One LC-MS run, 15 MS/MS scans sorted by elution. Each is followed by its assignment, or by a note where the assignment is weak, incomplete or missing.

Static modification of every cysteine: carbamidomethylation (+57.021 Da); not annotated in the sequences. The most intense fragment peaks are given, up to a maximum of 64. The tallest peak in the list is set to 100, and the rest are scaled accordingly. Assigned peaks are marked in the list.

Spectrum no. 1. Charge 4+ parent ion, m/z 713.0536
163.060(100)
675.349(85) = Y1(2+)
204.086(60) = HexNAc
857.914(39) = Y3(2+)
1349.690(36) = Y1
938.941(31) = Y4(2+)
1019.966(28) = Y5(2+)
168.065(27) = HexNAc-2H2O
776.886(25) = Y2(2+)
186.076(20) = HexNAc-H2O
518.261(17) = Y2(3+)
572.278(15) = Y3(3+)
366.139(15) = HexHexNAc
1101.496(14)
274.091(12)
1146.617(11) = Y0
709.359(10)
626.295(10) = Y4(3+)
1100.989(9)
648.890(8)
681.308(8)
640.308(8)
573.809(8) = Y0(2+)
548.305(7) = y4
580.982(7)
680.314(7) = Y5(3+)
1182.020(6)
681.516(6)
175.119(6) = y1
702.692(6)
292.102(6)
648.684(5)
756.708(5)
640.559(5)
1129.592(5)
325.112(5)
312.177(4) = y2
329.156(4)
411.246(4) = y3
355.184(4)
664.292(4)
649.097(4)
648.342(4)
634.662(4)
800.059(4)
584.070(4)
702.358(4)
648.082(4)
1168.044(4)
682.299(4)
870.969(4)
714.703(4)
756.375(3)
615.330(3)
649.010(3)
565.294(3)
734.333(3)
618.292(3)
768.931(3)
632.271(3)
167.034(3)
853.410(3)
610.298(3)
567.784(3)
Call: VGNNTIHVHR with an N-glycan of about 1703 Da, composition not settled (confidence 90%)

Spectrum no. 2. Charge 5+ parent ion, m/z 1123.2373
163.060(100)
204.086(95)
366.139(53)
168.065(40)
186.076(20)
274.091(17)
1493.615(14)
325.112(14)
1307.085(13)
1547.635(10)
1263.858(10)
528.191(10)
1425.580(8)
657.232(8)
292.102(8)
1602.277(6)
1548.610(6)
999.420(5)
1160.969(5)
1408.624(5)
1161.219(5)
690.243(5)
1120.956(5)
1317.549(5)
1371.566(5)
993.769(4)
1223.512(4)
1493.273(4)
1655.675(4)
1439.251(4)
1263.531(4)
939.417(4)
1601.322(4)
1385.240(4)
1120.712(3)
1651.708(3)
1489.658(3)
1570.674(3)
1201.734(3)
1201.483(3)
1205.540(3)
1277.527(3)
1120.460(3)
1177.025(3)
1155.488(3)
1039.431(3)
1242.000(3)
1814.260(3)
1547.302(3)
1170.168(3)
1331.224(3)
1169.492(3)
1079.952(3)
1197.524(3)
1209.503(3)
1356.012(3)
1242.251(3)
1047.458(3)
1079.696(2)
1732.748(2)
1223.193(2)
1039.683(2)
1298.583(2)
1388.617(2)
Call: not identified

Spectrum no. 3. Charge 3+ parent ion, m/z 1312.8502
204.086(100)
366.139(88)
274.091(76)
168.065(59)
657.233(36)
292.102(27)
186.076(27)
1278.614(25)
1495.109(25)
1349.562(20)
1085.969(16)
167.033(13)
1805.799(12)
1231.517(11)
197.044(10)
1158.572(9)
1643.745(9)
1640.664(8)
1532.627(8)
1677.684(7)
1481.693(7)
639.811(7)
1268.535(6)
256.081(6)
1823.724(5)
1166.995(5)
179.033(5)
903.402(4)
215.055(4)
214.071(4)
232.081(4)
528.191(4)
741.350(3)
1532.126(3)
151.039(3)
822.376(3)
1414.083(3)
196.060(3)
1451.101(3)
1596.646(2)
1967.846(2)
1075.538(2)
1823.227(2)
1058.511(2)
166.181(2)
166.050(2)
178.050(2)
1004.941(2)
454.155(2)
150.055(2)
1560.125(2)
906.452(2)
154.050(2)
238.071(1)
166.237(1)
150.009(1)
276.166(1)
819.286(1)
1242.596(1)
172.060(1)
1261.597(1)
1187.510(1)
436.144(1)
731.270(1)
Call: no confident match

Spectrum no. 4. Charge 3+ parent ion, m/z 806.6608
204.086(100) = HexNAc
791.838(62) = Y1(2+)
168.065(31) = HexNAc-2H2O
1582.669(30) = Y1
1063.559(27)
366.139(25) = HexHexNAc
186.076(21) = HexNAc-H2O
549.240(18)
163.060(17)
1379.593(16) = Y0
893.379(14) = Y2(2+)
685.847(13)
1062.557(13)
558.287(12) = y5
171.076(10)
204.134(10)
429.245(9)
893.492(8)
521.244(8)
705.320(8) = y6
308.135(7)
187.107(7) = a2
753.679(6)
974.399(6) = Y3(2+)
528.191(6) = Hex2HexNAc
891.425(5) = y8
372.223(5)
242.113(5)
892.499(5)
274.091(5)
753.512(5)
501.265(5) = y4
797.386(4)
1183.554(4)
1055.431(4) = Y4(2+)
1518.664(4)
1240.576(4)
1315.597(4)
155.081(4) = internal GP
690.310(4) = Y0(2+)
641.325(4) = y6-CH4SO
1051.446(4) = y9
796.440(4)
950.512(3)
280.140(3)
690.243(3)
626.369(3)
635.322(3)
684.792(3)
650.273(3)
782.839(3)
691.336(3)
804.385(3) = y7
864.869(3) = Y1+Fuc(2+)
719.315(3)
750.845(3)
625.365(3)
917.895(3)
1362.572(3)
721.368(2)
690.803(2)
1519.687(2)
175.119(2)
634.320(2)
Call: DVNCSVM(ox)GPQEK with an N-glycan of about 1038 Da, composition not settled (confidence 90%)

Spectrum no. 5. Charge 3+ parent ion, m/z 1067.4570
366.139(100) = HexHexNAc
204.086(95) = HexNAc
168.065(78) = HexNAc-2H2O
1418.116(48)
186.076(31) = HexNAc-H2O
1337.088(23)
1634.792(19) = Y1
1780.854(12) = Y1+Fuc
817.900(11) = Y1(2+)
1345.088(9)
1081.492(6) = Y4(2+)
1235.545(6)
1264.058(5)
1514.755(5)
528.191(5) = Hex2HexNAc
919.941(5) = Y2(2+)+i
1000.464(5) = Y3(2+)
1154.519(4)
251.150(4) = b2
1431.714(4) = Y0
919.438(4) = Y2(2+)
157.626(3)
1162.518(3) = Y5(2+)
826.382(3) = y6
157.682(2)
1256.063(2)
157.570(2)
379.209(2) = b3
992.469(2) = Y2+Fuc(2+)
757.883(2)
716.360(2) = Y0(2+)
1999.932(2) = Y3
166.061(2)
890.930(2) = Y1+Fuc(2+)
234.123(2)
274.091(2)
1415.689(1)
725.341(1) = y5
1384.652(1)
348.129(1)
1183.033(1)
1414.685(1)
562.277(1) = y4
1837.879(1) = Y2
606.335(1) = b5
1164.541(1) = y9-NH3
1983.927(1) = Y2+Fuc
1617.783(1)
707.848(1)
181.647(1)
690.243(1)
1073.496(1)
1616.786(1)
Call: IHQN(HexNAc4Hex5Fuc1)ITYQVCR (confidence 90%)
Calculated mass: 3199.3484 Da; Cleavages seen: 5 of 10

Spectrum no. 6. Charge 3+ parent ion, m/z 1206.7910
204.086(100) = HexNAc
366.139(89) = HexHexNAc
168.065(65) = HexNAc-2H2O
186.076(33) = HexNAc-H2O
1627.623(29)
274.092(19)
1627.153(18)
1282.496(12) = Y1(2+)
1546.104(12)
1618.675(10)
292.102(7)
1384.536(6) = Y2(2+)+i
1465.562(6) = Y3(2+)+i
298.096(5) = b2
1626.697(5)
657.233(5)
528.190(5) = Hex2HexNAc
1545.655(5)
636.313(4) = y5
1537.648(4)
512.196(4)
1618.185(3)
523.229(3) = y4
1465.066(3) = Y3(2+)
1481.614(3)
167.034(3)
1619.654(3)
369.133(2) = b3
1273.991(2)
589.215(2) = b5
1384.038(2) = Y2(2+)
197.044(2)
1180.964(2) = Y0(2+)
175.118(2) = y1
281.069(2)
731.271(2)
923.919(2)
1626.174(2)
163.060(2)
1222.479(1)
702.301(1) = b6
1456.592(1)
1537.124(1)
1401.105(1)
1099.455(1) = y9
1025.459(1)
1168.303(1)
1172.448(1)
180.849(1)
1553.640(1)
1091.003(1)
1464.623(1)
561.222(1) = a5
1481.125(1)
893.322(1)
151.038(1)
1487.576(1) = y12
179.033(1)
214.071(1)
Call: CHAGYIGDNCNCSTDISTCR with an N-glycan of about 1257 Da, composition not settled (confidence 90%)

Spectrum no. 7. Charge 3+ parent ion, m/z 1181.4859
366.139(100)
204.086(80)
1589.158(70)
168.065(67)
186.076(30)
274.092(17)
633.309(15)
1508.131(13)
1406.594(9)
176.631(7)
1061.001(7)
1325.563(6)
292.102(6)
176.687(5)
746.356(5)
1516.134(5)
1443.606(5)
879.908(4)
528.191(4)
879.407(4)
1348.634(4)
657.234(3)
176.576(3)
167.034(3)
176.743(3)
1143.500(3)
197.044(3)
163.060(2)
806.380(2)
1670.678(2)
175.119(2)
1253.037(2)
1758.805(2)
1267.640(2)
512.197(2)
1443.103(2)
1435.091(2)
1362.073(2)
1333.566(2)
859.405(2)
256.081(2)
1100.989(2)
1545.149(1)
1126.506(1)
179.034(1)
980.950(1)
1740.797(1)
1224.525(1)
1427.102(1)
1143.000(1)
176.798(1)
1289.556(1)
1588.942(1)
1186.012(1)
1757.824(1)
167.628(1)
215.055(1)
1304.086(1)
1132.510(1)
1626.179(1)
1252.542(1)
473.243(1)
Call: no peptide assigned

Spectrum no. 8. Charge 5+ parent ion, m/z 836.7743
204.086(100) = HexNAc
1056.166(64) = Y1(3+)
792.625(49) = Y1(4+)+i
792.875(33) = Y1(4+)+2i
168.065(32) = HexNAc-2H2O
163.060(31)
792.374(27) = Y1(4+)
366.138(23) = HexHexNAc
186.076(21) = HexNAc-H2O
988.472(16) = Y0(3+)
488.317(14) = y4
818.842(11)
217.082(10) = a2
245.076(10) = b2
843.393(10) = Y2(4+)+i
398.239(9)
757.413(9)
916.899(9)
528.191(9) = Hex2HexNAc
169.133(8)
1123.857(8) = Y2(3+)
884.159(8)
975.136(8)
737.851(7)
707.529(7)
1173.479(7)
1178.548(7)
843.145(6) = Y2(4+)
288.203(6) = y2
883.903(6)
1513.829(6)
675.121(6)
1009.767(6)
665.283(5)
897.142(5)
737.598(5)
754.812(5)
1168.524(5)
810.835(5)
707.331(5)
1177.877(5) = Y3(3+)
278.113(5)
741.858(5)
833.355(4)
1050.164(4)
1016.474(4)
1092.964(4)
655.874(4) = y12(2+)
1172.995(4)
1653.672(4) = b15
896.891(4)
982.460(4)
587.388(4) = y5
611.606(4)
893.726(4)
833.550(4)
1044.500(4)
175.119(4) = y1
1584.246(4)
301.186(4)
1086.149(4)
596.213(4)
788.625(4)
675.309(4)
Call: DEGTYTCALHHSGHSPPISSQN(HexNAc2Hex5)VTVLR (confidence 90%)
Calculated mass: 4178.8220 Da; Cleavages seen: 6 of 26

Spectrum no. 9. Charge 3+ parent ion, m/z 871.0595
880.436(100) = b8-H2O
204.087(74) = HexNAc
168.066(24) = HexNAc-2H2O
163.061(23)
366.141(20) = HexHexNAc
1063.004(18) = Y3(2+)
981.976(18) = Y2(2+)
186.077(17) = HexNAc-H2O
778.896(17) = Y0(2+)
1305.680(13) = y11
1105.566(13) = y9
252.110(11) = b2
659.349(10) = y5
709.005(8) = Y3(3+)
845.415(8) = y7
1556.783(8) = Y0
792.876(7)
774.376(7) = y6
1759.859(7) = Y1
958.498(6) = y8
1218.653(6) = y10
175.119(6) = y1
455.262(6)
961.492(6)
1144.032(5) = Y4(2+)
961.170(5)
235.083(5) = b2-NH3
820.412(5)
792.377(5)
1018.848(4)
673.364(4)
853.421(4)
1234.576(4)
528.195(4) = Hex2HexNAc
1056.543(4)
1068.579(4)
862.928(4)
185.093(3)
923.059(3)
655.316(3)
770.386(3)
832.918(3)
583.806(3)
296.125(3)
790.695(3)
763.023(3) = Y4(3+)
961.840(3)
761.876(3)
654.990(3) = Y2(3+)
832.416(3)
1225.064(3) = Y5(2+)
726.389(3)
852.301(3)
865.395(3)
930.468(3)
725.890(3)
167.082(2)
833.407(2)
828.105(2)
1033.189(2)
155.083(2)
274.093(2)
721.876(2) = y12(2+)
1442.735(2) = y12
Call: N(HexNAc2Hex4)HSIFLADINQER (confidence 90%)
Calculated mass: 2610.1443 Da; Cleavages seen: 9 of 12

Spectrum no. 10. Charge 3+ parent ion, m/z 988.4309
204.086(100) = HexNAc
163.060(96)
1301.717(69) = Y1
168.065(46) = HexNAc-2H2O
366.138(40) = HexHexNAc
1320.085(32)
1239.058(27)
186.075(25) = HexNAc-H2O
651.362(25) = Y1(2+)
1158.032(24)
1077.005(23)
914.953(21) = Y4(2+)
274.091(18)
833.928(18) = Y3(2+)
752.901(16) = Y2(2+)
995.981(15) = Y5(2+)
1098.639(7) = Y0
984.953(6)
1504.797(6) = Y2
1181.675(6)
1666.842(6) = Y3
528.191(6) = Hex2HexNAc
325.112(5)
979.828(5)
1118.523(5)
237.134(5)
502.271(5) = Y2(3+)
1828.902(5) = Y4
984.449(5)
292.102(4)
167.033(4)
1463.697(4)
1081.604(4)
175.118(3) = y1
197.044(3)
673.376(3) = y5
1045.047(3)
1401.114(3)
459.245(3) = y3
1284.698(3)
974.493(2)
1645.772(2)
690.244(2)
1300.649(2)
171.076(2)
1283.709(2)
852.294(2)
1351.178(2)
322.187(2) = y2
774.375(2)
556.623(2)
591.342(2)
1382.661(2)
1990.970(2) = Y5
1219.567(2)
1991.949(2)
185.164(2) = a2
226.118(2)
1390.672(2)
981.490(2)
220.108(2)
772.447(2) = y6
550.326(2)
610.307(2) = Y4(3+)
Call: LVNVTIHFR, glycosylated (about 1865 Da of glycan, composition uncertain) (confidence 90%)

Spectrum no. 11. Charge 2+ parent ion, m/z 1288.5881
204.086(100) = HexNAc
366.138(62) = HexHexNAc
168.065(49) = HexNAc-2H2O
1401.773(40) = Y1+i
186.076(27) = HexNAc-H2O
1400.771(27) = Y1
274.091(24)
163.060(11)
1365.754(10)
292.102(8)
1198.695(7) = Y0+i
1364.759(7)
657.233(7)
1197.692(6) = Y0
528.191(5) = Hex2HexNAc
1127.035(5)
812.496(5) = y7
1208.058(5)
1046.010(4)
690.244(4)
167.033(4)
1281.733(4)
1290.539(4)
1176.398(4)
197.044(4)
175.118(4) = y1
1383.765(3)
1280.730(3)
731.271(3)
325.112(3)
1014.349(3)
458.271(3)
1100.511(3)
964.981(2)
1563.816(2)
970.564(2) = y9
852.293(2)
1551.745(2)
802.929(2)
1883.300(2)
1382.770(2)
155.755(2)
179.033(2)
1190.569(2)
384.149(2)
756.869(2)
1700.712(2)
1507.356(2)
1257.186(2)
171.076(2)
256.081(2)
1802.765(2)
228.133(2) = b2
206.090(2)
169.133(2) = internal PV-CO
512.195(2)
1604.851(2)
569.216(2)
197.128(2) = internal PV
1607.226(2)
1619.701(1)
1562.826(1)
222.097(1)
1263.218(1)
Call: NLSAPVTLNLR, glycosylated (about 1378 Da of glycan, composition uncertain) (confidence 90%)

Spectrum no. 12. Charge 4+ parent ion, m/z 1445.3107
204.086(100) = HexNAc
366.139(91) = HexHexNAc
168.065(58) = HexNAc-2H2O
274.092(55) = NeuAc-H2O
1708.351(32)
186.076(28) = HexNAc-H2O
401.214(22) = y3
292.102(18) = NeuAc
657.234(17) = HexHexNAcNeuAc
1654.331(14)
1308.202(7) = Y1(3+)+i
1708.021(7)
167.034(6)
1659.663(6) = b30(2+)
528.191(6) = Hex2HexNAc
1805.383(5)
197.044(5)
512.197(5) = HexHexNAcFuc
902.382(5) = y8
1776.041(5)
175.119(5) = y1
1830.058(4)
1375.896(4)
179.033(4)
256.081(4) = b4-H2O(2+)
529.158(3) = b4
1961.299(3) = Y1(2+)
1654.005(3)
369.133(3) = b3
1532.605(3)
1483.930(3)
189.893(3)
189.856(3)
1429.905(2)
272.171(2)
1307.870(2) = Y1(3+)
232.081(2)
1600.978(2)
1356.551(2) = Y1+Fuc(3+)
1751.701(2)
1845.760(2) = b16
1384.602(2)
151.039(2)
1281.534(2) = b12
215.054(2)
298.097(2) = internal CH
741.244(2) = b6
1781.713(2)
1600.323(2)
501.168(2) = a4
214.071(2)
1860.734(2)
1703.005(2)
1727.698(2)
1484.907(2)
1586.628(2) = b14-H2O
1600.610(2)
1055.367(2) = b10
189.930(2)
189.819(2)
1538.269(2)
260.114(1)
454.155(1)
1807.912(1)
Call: ACHCPDAGGELICYQLPGCHGN(HexNAc4Hex5Fuc1NeuAc1)FSDAEEGDPER (confidence 90%)
Calculated mass: 5777.2327 Da; Cleavages seen: 9 of 32

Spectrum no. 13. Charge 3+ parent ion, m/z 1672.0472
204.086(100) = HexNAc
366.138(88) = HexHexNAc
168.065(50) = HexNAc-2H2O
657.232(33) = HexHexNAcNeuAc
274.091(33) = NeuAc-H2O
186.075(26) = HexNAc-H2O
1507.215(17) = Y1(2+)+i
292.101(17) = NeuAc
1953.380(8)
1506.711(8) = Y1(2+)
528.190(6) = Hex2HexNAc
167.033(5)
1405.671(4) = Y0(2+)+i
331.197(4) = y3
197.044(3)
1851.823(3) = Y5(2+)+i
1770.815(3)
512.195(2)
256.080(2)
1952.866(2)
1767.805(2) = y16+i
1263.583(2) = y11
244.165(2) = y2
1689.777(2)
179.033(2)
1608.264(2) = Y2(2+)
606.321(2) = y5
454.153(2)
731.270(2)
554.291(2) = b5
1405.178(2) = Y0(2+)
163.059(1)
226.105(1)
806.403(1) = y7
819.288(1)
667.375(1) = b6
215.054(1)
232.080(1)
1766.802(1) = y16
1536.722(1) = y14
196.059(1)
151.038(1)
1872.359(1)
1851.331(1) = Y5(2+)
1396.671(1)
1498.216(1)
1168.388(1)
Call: LPTQNITFQTESSVAEQEAEFQSPK with an N-glycan of about 2205 Da, composition not settled (confidence 90%)

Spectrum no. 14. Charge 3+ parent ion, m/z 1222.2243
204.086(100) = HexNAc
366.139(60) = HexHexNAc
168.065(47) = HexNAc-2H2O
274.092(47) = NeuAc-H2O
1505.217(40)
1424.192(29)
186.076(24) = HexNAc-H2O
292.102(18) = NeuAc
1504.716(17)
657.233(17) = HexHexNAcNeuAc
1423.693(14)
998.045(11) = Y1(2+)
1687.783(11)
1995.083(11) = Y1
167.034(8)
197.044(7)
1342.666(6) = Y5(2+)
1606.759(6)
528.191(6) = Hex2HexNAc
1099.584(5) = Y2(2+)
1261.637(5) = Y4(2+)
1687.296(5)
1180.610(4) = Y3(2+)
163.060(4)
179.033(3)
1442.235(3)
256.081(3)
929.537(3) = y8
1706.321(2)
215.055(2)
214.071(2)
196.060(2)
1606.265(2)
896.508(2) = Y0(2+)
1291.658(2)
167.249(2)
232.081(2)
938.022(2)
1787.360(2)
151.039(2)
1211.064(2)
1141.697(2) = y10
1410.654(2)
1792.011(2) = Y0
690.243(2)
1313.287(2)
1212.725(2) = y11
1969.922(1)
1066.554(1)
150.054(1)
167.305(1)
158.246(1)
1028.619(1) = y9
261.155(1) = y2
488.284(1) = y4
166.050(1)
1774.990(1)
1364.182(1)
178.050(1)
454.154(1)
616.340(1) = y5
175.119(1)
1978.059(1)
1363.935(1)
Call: IN(HexNAc3Hex6NeuAc1)NTHALVSLLQNLNK (confidence 90%)
Calculated mass: 3663.6508 Da; Cleavages seen: 7 of 15

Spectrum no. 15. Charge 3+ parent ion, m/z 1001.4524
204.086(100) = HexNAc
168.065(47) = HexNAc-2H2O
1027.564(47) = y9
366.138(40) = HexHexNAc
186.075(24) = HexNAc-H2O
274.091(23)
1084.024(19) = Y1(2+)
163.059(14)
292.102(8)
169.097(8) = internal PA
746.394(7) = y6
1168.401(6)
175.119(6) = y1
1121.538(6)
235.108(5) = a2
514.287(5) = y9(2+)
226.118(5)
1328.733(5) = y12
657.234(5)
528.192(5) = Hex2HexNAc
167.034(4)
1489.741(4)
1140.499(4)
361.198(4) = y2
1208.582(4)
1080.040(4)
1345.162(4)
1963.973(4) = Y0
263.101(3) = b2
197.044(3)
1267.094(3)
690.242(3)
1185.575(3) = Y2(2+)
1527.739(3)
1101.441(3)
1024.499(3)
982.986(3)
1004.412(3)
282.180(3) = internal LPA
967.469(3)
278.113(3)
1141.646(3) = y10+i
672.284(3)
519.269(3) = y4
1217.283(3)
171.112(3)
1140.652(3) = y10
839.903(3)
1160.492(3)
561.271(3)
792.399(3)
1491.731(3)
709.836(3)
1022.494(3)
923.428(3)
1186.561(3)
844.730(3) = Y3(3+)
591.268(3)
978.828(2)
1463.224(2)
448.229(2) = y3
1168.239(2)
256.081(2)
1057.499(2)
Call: DFVNCSTLPALNLASWR carrying about 1038 Da of N-glycan of unsettled composition (confidence 90%)

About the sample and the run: enzyme=trypsin. Ions fragmented via HCD.